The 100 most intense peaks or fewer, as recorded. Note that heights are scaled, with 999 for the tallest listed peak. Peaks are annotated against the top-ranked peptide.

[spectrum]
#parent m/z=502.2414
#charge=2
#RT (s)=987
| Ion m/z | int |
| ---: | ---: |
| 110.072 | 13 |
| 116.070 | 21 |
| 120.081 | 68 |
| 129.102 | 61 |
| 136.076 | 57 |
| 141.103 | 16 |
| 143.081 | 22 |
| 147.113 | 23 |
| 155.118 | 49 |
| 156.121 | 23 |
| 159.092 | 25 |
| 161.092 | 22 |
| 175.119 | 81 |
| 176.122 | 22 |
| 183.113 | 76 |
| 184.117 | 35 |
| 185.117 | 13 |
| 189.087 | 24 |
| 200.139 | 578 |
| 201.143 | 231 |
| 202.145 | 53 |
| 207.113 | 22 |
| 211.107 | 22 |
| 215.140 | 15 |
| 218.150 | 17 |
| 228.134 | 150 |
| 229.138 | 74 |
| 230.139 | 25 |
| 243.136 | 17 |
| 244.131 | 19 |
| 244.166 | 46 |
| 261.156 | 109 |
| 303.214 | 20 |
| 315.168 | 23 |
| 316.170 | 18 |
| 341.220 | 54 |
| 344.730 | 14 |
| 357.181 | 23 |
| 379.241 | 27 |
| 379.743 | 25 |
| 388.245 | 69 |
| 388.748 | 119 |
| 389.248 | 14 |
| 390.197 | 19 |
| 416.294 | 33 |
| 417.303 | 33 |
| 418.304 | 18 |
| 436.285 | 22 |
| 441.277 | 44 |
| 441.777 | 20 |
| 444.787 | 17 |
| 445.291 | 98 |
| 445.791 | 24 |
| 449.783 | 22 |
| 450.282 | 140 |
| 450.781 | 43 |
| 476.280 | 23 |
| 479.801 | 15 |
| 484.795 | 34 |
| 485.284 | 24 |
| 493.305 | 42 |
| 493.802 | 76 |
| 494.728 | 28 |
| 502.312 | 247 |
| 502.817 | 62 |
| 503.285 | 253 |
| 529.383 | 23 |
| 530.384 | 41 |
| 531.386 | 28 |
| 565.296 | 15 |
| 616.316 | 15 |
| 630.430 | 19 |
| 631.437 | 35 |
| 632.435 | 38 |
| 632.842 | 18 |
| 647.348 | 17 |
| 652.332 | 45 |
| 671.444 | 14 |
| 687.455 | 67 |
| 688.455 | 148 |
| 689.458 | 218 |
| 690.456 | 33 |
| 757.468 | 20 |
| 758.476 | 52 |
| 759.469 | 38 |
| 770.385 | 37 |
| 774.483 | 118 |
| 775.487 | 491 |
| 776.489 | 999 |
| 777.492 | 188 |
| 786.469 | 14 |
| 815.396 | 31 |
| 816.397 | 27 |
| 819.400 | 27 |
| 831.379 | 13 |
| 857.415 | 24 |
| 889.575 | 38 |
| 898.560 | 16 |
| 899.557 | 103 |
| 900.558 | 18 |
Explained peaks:
147.113 → y1 +K
244.166 → y2 +P
565.296 → y5 +SSF
652.332 → y6 +S
815.396 → y7 +Y
189.087 → b2 +ST
129.102 → y1-18
161.092 → a2
120.081 → F immonium
136.076 → Y immonium
816.397 → y7 13C
Shortlist:
#1 STYSSSFPK (confidence 90%)
Calculated monoisotopic mass: 1002.4658 Da | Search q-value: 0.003 | Protein match: UvrB/UvrC protein (Amuc_0605, B2UPG5) | Residues whose order the peaks leave open: S1-T2, S5-F7
Another precursor seems to contribute: NLSGTILKR [z=2] - y1 175.119, b2 228.134, y2 303.214, b3 315.168, y4 529.383, y5 630.430, y6 687.455, y7 774.483

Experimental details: Source species: Akkermansia muciniphila ATCC BAA-835. Experimental condition: strain: MucT (ATCC BAA-835); material: cells; medium: basal medium; treatment: vehicle control; time: 12 h. The proteins underwent trypsin digestion. The mass spectrometer used was Orbitrap Exploris 480, with HCD as the fragmentation method.